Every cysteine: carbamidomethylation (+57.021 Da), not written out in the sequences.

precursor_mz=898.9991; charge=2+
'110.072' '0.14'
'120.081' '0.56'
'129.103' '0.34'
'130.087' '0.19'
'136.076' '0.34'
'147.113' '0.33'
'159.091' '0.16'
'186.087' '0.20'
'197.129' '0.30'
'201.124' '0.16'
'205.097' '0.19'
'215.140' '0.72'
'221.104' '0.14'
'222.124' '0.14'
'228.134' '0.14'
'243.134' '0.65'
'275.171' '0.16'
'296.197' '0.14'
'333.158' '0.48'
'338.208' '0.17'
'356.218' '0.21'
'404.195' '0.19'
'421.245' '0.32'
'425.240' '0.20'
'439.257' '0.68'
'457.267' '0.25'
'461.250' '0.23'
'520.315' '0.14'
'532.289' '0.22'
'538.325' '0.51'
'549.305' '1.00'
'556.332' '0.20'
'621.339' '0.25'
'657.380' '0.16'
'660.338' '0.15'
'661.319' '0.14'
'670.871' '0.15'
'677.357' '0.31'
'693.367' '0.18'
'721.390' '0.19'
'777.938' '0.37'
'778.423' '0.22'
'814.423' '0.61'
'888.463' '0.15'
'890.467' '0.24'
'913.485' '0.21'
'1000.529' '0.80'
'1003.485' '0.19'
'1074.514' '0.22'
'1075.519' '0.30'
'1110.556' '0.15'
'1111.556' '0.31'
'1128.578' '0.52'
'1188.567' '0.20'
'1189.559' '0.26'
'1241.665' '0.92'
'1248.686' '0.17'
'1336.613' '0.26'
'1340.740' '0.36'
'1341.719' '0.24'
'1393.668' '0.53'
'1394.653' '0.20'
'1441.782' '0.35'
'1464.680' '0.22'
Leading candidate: EILTVLQSVHQPTGFK
How sure: confident
Chemical formula: C82H133N21O24 | Calculated monoisotopic mass: 1795.9832 Da | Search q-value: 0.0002 | Protein's organism: Danio rerio | Neutral mass: 1795.984 Da
What each peak is:
549.305  y5+
1241.665  y11+
1000.529  y9+
215.140  a2+
439.257  b4-H2O+
243.134  b2+
814.423  y7+
120.081  imm(F)
1128.578  y10+
538.325  b5-H2O+
777.938  y14++
1340.740  y12+
1441.782  y13+
129.103  y1-H2O+
147.113  y1+
677.357  y6+
1111.556  y10-NH3+
457.267  b4+
621.339  y11++
356.218  b3+
913.485  y8+
556.332  b5+
130.087  y1-NH3+
721.390  y13++
338.208  b3-H2O+
1248.686  b11+
201.124  internal-TV
670.871  y12++
660.338  y6-NH3+
1110.556  y10-H2O+
110.072  imm(H)
Likely interfering peptide: FGQAGFNADVQEAWQK/2 at m/z 898.42, with b2+ 205.097, y2+ 275.171, b3+ 333.158, b4+ 404.195, y3+ 461.250, y4+ 532.289, y7+ 888.463, y8+ 1003.485, y10+ 1188.567

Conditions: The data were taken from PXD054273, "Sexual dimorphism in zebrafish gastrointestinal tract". Source species: Danio rerio. Conditions of this sample: material: gastrointestinal tract. Digestion enzyme: trypsin. MS instrument: Q Exactive HF | fragmentation: HCD.